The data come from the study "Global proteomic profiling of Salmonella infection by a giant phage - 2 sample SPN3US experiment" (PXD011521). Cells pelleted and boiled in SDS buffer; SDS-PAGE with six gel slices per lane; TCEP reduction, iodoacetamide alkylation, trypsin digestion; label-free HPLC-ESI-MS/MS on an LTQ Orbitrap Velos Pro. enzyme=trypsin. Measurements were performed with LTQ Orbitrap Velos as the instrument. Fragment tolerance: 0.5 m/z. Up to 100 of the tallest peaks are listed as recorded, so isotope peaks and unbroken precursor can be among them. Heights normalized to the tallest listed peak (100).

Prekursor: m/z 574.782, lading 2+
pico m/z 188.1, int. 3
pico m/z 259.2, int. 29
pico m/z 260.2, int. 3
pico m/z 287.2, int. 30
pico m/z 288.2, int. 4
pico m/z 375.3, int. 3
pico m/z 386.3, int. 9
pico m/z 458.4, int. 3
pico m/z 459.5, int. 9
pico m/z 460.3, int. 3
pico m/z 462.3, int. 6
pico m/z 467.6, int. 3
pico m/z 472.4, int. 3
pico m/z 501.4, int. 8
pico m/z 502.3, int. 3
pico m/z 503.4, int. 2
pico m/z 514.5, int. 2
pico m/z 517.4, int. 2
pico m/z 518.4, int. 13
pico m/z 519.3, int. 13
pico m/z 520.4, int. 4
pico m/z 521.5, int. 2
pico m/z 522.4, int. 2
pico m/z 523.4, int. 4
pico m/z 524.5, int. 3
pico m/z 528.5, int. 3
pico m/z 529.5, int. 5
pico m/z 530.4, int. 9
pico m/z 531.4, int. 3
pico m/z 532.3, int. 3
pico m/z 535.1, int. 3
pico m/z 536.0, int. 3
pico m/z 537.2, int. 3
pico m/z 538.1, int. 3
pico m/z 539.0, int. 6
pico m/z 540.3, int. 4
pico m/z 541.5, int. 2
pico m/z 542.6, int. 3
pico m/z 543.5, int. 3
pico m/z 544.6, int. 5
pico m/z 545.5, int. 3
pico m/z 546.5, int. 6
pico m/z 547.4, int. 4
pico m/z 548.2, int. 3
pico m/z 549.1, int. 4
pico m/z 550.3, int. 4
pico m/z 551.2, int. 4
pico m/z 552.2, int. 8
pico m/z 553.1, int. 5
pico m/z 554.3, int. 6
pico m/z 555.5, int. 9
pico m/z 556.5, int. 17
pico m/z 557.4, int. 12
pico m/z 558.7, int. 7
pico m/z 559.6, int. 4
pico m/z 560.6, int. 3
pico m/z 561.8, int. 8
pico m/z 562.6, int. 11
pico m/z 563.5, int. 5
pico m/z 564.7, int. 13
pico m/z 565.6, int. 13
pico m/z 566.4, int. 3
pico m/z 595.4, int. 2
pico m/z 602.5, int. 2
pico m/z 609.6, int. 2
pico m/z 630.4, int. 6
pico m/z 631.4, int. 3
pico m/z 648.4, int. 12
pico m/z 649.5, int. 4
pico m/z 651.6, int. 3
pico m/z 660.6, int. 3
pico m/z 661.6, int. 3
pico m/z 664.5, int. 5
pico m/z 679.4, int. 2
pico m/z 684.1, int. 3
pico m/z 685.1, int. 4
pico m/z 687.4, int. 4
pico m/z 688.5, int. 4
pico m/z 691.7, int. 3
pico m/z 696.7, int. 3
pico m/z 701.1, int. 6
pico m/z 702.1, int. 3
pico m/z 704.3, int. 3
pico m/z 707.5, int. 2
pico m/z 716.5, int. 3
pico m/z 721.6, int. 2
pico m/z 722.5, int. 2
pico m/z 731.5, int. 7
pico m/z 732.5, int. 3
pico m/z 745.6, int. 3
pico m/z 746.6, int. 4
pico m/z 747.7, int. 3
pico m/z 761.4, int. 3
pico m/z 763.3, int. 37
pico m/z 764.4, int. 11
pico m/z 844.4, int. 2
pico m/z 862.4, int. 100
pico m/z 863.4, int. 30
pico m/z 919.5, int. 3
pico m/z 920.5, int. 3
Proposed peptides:
- [Delta:H(2)C(2)]-IFVDEGPSMK | likely, 70%
Precursor neutral mass: 1147.549 Da
Explained peaks: 462.3 (y4) | 519.3 (y5) | 648.4 (y6) | 763.3 (y7) | 862.4 (y8) | 287.2 (b2) | 386.3 (b3) | 501.4 (b4) | 687.4 (b6) | 844.4 (y8-H2O) | 259.2 (a2) | 520.4 (y5 13C) | 649.5 (y6 13C) | 764.4 (y7 13C) | 863.4 (y8 13C)